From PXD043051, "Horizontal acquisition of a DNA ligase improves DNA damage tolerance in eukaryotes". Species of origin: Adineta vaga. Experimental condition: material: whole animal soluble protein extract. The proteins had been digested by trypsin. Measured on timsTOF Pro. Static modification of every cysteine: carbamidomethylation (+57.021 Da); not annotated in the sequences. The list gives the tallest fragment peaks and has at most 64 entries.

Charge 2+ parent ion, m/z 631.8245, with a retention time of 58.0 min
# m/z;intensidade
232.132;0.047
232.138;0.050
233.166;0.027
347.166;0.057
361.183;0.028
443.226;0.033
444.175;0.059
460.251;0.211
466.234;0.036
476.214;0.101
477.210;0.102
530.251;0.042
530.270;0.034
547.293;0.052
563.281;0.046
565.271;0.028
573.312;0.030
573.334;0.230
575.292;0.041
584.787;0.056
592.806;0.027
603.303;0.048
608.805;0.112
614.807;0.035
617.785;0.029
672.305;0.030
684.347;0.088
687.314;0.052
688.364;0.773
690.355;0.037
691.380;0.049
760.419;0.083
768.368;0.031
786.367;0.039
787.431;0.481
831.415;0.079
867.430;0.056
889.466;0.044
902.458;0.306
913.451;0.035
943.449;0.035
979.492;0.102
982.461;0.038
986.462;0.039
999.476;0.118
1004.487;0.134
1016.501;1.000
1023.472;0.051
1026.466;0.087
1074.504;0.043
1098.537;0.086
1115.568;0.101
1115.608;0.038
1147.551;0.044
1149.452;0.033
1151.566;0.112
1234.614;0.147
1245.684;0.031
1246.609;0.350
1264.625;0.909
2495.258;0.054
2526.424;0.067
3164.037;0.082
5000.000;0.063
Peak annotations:
m/z 232.138: y2 +GR
m/z 460.251: y4 +VE
m/z 573.334: y5 +L
m/z 688.364: y6 +D
m/z 787.431: y7 +V
m/z 1016.501: y9 +ND
m/z 1115.568: y10 +V
m/z 361.183: b3 +FVN
m/z 476.214: b4 +D
m/z 575.292: b5 +V
m/z 902.458: b8 +DLV
m/z 443.226: y4-NH3
m/z 999.476: y9-NH3
m/z 1098.537: y10-NH3
m/z 672.305: b6-H2O
m/z 786.367: b7-NH3
m/z 444.175: int(NDVD)
Best candidate: FVNDVDLVEGR
Probability: 60%
Other candidates: FVNDVDVLEGR (confidence 15%)
Two adjacent residues could be the other way round.
Neutral mass: 1261.634 Da